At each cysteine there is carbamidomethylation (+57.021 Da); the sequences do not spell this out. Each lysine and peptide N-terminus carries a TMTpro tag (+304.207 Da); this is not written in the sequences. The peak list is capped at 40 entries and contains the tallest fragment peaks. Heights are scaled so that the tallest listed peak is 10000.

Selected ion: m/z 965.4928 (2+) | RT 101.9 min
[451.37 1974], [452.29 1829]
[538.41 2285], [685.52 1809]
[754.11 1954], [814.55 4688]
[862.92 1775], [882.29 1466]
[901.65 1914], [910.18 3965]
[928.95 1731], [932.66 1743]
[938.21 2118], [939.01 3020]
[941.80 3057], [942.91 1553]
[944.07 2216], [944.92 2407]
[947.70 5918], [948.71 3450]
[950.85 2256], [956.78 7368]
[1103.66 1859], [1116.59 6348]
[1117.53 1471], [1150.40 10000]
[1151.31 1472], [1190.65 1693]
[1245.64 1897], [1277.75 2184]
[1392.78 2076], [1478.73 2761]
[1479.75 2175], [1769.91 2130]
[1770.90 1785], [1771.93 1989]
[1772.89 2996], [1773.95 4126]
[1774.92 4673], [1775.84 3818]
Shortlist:
1. FSNSSSSN(deam)EFSK: 98%
PTMs: deamidation on N8; Formula: C71[13C]14H130N16[15N]4O30; Calculated monoisotopic mass: 1928.9613 Da; Precursor mass error: +5.1 ppm; Explained intensity: 35%; Bonds covered: 8 of 11; Organism: Homo sapiens; Precursor neutral mass: 1928.971 Da; Residues the ladder does not order: S2-N3, S6-N8
Labelled peaks:
ion	m/z
y1	451.37
y2	538.41
y3	685.52
y4	814.55
y7	1103.66
y8	1190.65
y9	1277.75
y11	1478.73
b8	1116.59
b9	1245.64
b10	1392.78
b11	1479.75
precursor-H2O++	956.78
b8 isotope	1117.53

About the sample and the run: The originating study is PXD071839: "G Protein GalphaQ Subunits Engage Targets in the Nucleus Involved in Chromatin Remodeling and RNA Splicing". The sample was obtained from Homo sapiens. Experimental condition: strain: HEK293A; material: cells; extract: streptavidin pulldown of biotinylated proteins; multiplexed conditions: Galphaq(Q209L)-TurboID, Galphaq(wild type)-TurboID, TurboID-CaaX control. The digest was prepared with trypsin. The instrument was Orbitrap Fusion, and the fragmentation method was CID. The fragment scans are low resolution (about ±0.5 m/z).